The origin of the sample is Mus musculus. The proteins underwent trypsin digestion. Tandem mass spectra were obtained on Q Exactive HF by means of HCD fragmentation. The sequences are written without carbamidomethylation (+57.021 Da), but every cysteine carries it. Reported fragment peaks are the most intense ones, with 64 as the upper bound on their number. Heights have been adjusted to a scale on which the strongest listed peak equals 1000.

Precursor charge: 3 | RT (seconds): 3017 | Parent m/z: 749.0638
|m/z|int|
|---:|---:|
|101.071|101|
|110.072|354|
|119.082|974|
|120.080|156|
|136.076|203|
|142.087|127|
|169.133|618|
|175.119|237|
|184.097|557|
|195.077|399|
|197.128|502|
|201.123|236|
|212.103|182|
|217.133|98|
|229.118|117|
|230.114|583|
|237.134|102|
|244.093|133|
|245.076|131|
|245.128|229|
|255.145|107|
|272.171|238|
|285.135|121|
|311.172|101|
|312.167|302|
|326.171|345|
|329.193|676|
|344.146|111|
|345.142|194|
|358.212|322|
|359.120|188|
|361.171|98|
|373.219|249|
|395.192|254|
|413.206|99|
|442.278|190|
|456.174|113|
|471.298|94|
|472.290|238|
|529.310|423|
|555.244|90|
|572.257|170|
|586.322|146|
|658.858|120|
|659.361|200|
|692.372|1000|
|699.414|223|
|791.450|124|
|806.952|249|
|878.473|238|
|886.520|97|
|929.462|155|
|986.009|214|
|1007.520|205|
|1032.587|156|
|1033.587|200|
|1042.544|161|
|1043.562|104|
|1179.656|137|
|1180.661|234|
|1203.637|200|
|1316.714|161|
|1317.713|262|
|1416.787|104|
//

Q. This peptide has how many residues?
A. Number of residues: 19.

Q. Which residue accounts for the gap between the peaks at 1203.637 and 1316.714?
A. The separation is 113.077, consistent with leucine or isoleucine (L/I) at residue mass 113.084.

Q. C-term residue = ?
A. The residue is arginine (R).

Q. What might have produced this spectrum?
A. DLDK(succ)PFLLPVESVYSIPGR
Confidence: very strong, 98%

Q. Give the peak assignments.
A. 120.08 imm(F) | 136.08 imm(Y) | 175.12 y_1 | 201.12 a_2 | 229.12 b_2 | 312.17 y_3-NH3 | 326.17 internal-PVE | 329.19 y_3 | 344.15 b_3 | 358.21 internal-PFL | 413.21 internal-PVES | 442.28 y_4 | 471.30 internal-PFLL | 529.31 y_5 | 572.26 b_4 | 586.32 internal-K(succ)PFL | 658.86 y_12++ | 692.37 y_6 | 878.47 y_8 | 929.46 b_7 | 1007.52 y_9 | 1042.54 b_8 | 1203.64 y_11 | 1316.71 y_12